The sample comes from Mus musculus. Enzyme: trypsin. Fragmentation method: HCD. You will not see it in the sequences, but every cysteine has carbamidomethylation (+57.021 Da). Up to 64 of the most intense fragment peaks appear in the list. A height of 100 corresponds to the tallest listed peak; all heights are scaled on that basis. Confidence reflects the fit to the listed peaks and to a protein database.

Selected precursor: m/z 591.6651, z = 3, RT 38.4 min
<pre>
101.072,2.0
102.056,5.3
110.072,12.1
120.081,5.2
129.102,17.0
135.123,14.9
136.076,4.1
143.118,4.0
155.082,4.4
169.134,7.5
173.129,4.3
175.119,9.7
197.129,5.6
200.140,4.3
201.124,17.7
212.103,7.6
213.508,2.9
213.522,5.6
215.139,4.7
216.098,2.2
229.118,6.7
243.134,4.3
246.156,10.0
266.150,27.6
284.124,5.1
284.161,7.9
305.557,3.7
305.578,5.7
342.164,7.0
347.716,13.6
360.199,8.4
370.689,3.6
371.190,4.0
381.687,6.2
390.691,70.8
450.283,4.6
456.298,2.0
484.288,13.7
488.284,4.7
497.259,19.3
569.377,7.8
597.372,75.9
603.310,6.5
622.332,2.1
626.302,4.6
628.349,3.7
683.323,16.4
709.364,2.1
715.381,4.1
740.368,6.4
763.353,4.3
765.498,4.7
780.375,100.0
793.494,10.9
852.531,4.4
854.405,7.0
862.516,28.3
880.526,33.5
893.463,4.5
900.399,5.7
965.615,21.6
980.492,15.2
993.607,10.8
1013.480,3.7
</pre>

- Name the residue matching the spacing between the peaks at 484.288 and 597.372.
  A difference of 113.084 is observed; it matches leucine or isoleucine (L/I), residue mass 113.084.

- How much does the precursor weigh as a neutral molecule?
  Taking the proton mass 1.00728 off the m/z and then multiplying by 3 gives 1771.973 Da.

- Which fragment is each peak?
  175.119 y1+, 360.199 y3+, 497.259 y4+, 626.302 y5+, 683.323 y6+, 342.164 y6++, 780.375 y7+, 390.691 y7++, 893.463 y8+, 980.492 y9+, 484.288 b4+, 597.372 b5+, 347.716 b6++, 793.494 b7+, 880.526 b8+, 993.607 b9+, 763.353 y7-NH3+, 381.687 y7-H2O++, 862.516 b8-H2O+, 569.377 a5+, 765.498 a7+, 852.531 a8+, 965.615 a9+, 155.082 int. PG, 169.134 int. PV-CO, 173.129 int. SL-CO, 197.129 int. PV, 201.124 int. SL, 229.118 int. VE, 266.150 int. PVS-H2O, 284.124 int. PGE, 284.161 int. PVS, 101.072 imm Q, 102.056 imm E, 110.072 imm H

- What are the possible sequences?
  RVEVLPVSLPGEHGQR
Confidence: almost certain, 99%

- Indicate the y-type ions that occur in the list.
  y1, y3, y4, y5, y6, y7, y8 and y9.

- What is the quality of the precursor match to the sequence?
  Compared with the calculated m/z (591.6637), the error amounts to +2.3 ppm.

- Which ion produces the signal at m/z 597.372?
  At m/z 597.372: b5+, corresponding to the first 5 residues (RVEVL), charge 1+.

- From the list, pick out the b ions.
  b4, b5, b6, b7, b8 and b9.